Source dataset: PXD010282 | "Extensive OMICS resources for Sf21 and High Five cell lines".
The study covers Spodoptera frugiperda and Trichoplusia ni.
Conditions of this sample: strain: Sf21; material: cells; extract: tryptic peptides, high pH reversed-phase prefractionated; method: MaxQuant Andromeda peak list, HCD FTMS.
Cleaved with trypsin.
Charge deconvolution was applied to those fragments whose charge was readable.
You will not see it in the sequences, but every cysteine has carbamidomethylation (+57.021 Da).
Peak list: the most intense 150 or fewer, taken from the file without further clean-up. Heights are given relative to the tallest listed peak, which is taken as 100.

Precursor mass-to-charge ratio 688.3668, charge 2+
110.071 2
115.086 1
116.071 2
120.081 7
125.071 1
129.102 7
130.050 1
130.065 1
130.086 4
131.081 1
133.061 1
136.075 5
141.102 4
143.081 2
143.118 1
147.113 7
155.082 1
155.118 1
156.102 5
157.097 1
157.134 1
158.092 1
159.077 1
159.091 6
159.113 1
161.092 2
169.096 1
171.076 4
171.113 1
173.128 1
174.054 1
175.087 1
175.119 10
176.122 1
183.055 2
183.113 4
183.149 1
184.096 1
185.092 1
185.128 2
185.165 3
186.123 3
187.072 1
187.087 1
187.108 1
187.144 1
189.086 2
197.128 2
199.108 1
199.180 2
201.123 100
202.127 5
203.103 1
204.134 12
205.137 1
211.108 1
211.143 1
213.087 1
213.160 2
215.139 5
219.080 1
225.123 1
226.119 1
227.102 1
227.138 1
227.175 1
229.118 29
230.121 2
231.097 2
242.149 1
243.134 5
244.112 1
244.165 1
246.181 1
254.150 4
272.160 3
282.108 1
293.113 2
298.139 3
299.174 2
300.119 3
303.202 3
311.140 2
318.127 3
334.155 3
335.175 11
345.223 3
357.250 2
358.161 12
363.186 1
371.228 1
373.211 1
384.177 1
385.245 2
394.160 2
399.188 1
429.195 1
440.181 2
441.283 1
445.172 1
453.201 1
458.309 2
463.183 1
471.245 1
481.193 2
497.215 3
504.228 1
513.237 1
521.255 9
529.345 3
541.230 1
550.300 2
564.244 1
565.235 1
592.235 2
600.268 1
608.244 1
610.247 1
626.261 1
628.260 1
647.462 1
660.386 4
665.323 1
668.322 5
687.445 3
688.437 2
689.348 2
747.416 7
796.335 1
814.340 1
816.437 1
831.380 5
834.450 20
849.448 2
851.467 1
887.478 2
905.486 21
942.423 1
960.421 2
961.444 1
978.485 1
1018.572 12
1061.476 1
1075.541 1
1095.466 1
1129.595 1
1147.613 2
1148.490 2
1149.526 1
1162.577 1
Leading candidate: DLELASSMALGIR [0.99]
Modifications: none; Chemical formula: C58H102N16O20S; Calculated mass: 1374.7177 Da; Matched intensity: 54%; Bond coverage: 10 of 12; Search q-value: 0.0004; Precursor neutral mass: 1374.719 Da; Order not fixed by the main ion series: D1-L2, G11-I12
Peak identities:
* 175.119 = y1
* 345.223 = y3
* 458.309 = y4
* 529.345 = y5
* 660.386 = y6
* 747.416 = y7
* 834.450 = y8
* 905.486 = y9
* 1018.572 = y10
* 1147.613 = y11
* 229.118 = b2
* 358.161 = b3
* 471.245 = b4
* 158.092 = y1-NH3
* 441.283 = y4-NH3
* 816.437 = y8-H2O
* 887.478 = y9-H2O
* 1129.595 = y11-H2O
* 211.108 = b2-H2O
* 201.123 = a2
* 131.081 = int(AS-CO)
* 143.118 = int(LG-CO)
* 157.134 = int(LA-CO)
* 159.077 = int(AS)
* 171.113 = int(LG)
* 185.128 = int(LA)
* 215.139 = int(LE-CO)
* 219.080 = int(SM)
* 225.123 = int(LE-H2O)
* 242.149 = int(ALG)
* 243.134 = int(LE)
* 254.150 = int(LAS-H2O)
* 272.160 = int(LAS)
* 176.122 = y1 isotope
* 202.127 = a2 isotope
* 230.121 = b2 isotope